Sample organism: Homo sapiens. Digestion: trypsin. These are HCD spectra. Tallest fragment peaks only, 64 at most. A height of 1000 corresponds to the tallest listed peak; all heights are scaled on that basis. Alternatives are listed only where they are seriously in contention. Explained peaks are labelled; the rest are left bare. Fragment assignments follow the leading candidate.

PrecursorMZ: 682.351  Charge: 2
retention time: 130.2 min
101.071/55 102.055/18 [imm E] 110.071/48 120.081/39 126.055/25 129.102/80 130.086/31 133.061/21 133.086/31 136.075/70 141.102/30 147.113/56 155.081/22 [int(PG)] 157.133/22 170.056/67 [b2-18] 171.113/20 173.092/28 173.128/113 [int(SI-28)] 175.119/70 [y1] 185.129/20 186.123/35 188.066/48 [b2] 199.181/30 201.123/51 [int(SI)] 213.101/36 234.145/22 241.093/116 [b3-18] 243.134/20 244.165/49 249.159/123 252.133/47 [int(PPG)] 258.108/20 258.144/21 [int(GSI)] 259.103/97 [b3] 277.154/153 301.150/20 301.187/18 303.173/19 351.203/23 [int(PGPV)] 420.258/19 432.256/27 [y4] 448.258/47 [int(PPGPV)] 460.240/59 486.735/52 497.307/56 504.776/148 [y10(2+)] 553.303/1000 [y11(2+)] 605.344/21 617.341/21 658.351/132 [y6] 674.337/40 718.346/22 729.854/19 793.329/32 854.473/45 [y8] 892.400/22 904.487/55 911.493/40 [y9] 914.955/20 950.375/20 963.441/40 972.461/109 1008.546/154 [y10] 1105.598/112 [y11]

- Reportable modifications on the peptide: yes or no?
  Yes. The peptide carries the following: carbamylation on the N-terminus.

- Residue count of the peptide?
  It contains 14 residues.

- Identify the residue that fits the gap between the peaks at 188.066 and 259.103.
  A difference of 71.037 is observed; it matches alanine (A), residue mass 71.037.

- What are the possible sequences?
  (carb)-GSAPPGPVPEGSIR [high]

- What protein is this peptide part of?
  Glutathione S-transferase omega-1 (GSTO1, P78417), residues 12 to 25.

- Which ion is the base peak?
  Ion y11(2+) is the peak at m/z 553.303: the last 11 residues (PPGPVPEGSIR), charge 2+.

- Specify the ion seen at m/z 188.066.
  m/z 188.066 is identified as b2, representing the first 2 residues (GS), charge 1+.

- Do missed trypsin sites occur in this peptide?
  The peptide contains none.